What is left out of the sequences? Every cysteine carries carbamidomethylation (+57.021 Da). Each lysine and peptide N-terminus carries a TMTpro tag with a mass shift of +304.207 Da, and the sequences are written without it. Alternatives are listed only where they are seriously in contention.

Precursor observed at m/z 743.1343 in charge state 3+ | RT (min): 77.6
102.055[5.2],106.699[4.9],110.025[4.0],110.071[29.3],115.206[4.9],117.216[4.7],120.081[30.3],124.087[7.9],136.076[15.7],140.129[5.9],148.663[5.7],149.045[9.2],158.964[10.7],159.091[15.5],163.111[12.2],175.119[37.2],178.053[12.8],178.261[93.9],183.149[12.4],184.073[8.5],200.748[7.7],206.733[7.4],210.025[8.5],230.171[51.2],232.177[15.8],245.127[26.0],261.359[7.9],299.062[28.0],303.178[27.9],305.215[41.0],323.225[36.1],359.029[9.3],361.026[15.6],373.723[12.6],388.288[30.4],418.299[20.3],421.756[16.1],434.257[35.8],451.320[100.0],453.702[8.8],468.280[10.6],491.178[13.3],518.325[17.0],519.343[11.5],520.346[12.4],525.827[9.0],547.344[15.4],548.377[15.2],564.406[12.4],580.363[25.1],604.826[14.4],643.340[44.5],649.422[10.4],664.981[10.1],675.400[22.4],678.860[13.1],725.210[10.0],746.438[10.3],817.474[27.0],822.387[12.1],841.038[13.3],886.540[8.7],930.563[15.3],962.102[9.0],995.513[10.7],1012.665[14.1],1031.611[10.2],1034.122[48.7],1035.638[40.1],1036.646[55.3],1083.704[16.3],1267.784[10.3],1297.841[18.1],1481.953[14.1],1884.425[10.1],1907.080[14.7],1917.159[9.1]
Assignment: EIQAALTLAKEK
Reliability: firm, 99%
Calculated mass: 2226.3769 Da | Error: +1.9 ppm | Share of listed intensity explained: 28% | Cleavages seen: 11 of 11 | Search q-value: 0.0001 | From protein: 3-hydroxyacyl-CoA dehydrogenase type-2 (Hsd17b10, O08756) | Observed mass: 2226.381 Da | Stretches of unproven order: none
Matched peaks: 102.055 E immonium | 305.215 tag ion | 434.257 b1 | 451.320 y1 | 519.343 a2 | 547.344 b2 | 580.363 y2 | 649.422 y6²⁺ | 675.400 b3 | 746.438 b4 | 817.474 b5 | 841.038 y10²⁺ | 930.563 b6 | 1012.665 y3 | 1031.611 b7 | 1083.704 y4 | 1297.841 y6 | 1481.953 y8

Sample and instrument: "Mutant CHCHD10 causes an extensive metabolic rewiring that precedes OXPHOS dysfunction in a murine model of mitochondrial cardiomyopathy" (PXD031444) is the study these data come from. The sample was prepared from Mus musculus. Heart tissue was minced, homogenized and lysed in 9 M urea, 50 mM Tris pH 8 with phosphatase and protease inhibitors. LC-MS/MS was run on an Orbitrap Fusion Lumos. The sample: material: heart. Digestion of the proteins employed trypsin. The instrument in this experiment was Orbitrap Fusion Lumos; ions were fragmented by HCD.